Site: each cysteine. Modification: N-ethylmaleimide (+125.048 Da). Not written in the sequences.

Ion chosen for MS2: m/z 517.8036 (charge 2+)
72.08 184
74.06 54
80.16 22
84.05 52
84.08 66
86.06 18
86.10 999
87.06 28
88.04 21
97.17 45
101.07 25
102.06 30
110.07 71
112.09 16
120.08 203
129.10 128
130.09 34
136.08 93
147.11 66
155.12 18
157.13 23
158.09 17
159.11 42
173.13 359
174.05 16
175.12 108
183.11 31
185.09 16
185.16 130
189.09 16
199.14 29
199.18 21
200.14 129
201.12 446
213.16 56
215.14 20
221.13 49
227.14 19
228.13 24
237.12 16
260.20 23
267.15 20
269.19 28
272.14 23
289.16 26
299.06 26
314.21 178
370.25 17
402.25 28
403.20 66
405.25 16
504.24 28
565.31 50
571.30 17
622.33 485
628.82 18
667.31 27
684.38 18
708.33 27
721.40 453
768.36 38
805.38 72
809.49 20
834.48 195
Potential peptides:
#1 SLIVGYINR | 99%
Bond coverage: 7 of 8 | Observed mass: 1033.593 Da | Order not shown by the fragments: S1-L2
Peak labels: 72.08 imm(V), 86.10 imm(L/I), 87.06 imm(N), 112.09 imm(R-NH3), 136.08 imm(Y), 158.09 y_1-NH3, 173.13 a_2, 175.12 y_1, 183.11 b_2-H2O, 185.16 IV-CO internal, 200.14 IN-CO internal, 201.12 b_2, 213.16 IV internal, 228.13 IN internal, 272.14 y_2-NH3, 289.16 y_2, 314.21 b_3, 402.25 y_3, 565.31 y_4, 622.33 y_5, 721.40 y_6, 834.48 y_7

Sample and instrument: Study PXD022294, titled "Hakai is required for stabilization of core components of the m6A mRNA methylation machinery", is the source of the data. The sample was sourced from Drosophila melanogaster. Experimental condition: strain: S2R+; material: cells; genotype: control knockdown (lacZ dsRNA). The proteins had been digested by trypsin. Which instrument and fragmentation? Q Exactive Plus and HCD.